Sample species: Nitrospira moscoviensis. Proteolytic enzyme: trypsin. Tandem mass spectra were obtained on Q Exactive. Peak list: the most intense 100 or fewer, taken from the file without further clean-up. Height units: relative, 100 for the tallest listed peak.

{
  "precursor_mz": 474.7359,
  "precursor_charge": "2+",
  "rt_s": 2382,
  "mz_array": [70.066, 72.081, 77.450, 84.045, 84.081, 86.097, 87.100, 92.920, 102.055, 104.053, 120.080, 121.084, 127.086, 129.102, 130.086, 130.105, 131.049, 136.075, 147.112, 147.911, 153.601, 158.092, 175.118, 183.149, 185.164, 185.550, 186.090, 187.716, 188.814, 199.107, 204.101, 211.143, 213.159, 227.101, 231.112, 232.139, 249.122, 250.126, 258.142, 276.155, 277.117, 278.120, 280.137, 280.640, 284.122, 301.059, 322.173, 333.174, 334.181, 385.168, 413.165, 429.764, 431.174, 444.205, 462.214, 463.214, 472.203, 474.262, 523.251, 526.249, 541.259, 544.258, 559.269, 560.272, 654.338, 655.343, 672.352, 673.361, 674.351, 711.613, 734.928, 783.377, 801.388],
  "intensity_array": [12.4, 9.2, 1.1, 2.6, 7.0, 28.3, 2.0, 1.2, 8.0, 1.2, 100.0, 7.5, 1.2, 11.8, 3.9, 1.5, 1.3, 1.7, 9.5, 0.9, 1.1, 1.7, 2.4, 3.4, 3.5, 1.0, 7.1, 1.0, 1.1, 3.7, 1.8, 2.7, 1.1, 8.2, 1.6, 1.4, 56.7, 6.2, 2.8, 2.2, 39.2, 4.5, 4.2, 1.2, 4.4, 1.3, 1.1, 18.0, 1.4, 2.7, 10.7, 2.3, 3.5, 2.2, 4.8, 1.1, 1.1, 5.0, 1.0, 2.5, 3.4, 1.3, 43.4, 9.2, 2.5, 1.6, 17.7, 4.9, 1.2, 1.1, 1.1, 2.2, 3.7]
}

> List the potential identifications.
FELPEGEK
Estimated confidence: confident

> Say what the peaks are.
147.112 = y1 +K, 276.155 = y2 +E, 333.174 = y3 +G, 462.214 = y4 +E, 559.269 = y5 +P, 280.137 = y5^2, 672.352 = y6 +L, 801.388 = y7 +E, 277.117 = b2 +FE, 129.102 = y1-H2O, 130.086 = y1-NH3, 258.142 = y2-H2O, 444.205 = y4-H2O, 541.259 = y5-H2O, 654.338 = y6-H2O, 783.377 = y7-H2O, 249.122 = a2, 183.149 = int(LP-CO), 199.107 = int(PE-CO), 211.143 = int(LP), 227.101 = int(PE), 284.122 = int(PEG), 413.165 = int(PEGE), 70.066 = immonium P, 84.045 = immonium E-H2O, 84.081 = immonium K-NH3, 86.097 = immonium L/I, 102.055 = immonium E, 120.080 = immonium F, 87.100 = immonium L/I 13C, 121.084 = immonium F 13C, 130.105 = y1-H2O 13C, 250.126 = a2 13C, 278.120 = b2 13C, 280.640 = y5^2 13C, 334.181 = y3 13C, 463.214 = y4 13C, 560.272 = y5 13C, 655.343 = y6-H2O 13C, 673.361 = y6 13C

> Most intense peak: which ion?
Identity of m/z 120.080: immonium F - the immonium ion of phenylalanine.

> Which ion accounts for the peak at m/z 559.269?
The annotation at m/z 559.269 is y5, which stands for the last 5 residues (PEGEK), charge 1+.

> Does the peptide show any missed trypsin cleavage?
Zero missed sites.

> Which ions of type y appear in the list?
y1, y2, y3, y4, y5, y6 and y7.